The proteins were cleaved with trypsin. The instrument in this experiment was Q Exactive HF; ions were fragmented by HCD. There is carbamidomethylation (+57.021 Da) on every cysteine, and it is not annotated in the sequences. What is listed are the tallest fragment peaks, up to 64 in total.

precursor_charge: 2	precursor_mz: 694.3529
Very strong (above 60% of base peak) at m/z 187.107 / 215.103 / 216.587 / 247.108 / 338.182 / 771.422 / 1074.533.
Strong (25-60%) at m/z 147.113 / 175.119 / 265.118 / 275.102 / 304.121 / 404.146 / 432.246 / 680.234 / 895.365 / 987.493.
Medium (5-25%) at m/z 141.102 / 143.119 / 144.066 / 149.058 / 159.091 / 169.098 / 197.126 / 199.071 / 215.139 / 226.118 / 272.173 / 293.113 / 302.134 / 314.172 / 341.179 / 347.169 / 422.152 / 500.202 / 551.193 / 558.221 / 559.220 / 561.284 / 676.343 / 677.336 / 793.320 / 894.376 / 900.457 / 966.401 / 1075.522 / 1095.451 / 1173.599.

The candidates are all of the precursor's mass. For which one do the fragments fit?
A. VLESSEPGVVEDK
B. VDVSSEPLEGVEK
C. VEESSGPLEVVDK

B
Count the b and y ions that match: 1 for A, 10 for B and 1 for C.

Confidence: secure
Assignments:
y1: 147.113
a2: 187.107
b2: 215.103
int(DVS): 302.134
b3: 314.172
y4: 432.246
y5: 561.284
y7: 771.422
y8: 900.457
y9: 987.493
y10: 1074.533
y11: 1173.599